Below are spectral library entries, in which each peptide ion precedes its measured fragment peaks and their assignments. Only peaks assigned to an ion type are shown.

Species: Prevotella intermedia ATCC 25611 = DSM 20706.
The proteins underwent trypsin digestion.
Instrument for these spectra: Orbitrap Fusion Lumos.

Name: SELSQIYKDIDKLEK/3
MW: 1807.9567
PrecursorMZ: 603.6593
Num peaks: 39
129.10 10 y1-H2O
130.09 3 y1-NH3
136.08 2 immonium Y
147.11 7 y1
189.09 63 a2
199.07 2 b2-H2O
201.12 3 internal LS
216.10 12 internal SQ
217.08 59 b2
258.14 5 y2-H2O
276.16 7 y2
292.17 3 internal YK
311.17 5 internal LSQ-H2O
329.18 13 internal LSQ
330.17 5 b3
389.24 6 y3
442.27 4 internal LSQI
494.79 3 y8++
517.34 13 y4
576.32 6 y9++
632.36 7 y5
632.86 8 y10++
687.89 5 y11-H2O++
688.38 9 y11-NH3++
696.89 9 y11++
731.40 5 y12-H2O++
740.41 63 y12++
745.45 6 y6
787.94 10 y13-H2O++
788.44 11 y13-NH3++
796.95 100 y13++
842.46 3 y7-H2O
852.47 5 y14-H2O++
860.47 14 y7
861.47 15 y14++
988.57 12 y8
1064.53 2 b9
1151.63 19 y9
1264.71 7 y10
Conf.: very strong, 99%